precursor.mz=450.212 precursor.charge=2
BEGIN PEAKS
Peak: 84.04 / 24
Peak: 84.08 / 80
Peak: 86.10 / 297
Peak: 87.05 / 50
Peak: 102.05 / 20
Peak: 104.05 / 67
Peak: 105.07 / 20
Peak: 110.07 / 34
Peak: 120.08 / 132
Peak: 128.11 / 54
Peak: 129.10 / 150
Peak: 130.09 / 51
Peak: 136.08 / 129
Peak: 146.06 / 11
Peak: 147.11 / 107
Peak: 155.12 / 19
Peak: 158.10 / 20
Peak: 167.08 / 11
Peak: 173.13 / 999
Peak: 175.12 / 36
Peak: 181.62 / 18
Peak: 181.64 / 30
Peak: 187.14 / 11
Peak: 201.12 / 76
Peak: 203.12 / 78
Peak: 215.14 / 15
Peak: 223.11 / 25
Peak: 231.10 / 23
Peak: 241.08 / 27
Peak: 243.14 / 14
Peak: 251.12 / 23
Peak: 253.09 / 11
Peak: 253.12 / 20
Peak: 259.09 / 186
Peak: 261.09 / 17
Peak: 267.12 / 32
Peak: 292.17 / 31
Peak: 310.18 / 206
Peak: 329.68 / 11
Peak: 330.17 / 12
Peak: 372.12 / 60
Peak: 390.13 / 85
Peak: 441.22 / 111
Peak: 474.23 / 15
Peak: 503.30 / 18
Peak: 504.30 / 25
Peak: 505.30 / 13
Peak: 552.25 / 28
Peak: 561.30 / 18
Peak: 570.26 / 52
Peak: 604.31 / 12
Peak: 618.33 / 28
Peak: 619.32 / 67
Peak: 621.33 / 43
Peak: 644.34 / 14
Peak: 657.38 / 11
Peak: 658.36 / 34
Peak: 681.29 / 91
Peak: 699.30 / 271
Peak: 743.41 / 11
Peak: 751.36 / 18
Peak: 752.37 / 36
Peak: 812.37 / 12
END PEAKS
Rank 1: SIEEMYK [0.99]
Modifications: none
Molecular formula: C39H62N8O14S
Matched intensity: 76%
Bond coverage: 5 of 6
Explained peaks: {"173.13": "a2", "86.10": "immonium L/I", "699.30": "y5", "310.18": "y2", "259.09": "int(EE)", "129.10": "y1-H2O", "136.08": "immonium Y", "441.22": "y3", "147.11": "y1", "681.29": "y5-H2O", "390.13": "int(EEM)", "84.08": "immonium K-NH3", "201.12": "b2", "104.05": "immonium M", "372.12": "int(EEM-H2O)", "570.26": "y4", "130.09": "y1-NH3", "292.17": "y2-H2O", "552.25": "y4-H2O", "241.08": "int(EE-H2O)", "84.04": "immonium E-H2O", "231.10": "int(EE-CO)", "102.05": "immonium E", "261.09": "int(EM)", "215.14": "int(IE-CO)", "243.14": "int(IE)", "330.17": "b3"}

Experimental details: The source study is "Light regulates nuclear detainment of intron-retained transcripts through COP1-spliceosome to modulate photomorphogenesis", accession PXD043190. Sampled organism(s): Arabidopsis thaliana. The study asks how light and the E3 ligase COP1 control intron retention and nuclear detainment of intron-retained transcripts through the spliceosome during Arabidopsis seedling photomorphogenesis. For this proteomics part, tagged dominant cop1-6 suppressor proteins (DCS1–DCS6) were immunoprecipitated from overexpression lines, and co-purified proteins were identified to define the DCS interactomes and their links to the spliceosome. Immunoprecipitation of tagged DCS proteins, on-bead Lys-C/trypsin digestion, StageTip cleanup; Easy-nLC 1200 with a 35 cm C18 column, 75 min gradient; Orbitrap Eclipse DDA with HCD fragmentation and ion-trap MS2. The sample: genotype: DCS2 overexpression (YFP tag); treatment: immunoprecipitation bait DCS2 (YFP tag). Proteins were proteolysed with trypsin. For these spectra the fragmentation method was HCD.